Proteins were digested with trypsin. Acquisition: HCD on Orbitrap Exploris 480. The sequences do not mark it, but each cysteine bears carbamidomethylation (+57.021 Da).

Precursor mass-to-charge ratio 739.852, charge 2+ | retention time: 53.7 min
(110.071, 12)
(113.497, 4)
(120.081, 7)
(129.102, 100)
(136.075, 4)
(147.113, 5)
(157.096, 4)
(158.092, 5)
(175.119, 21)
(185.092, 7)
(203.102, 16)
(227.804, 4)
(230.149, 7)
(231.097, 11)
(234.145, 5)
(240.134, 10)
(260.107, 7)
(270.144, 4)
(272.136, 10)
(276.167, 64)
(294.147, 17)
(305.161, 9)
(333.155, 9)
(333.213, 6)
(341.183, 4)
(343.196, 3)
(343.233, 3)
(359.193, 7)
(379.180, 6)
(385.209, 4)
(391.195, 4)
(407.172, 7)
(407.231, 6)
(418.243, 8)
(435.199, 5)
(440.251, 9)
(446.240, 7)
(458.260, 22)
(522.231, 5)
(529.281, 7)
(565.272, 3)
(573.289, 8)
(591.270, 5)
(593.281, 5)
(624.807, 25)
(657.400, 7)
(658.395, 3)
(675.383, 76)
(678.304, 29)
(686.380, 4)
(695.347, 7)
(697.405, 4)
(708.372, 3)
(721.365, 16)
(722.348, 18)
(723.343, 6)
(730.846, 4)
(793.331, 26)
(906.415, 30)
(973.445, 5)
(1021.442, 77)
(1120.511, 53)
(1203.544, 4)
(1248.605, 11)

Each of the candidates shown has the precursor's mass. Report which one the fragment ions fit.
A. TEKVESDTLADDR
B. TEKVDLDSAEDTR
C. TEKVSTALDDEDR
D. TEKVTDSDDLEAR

It's B: TEKVDLDSAEDTR.

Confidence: 99%
Marked peaks: {"158.092": "y1-NH3+", "175.119": "y1+", "203.102": "a2+", "231.097": "b2+", "276.167": "y2+", "341.183": "b3-H2O+", "343.196": "int KVD", "359.193": "b3+", "391.195": "y3+", "440.251": "b4-H2O+", "458.260": "b4+", "573.289": "b5+", "591.270": "y5+", "624.807": "y11++", "678.304": "y6+", "730.846": "prec-H2O++", "793.331": "y7+", "906.415": "y8+", "1021.442": "y9+", "1120.511": "y10+", "1203.544": "b11+", "1248.605": "y11+"}